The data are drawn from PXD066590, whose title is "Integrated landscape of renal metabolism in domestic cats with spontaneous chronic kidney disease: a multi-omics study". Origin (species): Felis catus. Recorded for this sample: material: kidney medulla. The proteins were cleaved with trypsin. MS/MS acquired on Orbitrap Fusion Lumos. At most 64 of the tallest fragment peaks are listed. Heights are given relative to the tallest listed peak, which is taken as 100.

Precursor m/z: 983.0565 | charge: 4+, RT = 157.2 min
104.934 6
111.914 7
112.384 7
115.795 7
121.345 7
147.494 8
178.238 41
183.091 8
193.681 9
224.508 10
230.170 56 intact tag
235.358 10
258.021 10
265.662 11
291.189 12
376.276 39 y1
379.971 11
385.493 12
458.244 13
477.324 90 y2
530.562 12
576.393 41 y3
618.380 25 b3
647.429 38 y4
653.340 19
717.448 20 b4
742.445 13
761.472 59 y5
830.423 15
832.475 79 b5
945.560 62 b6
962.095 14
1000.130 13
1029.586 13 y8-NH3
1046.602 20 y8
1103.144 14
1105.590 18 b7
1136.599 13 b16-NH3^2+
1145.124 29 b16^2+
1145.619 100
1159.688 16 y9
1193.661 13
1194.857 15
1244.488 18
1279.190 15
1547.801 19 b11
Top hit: [TMT6plex]-FIQVDIC[Carbamidomethyl]AEELGNNVK[TMT6plex]PAVTLLGDINAVTK[TMT6plex] 99%
Modifications: a TMT 6/10/11-plex tag on the N-terminus, carbamidomethylation on C7, a TMT 6/10/11-plex tag on K16 and a TMT 6/10/11-plex tag on K30
Formula: C167[13C]12H297N40[15N]3O52S
Backbone bonds with an ion: 14 of 29
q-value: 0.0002
Organism: Felis catus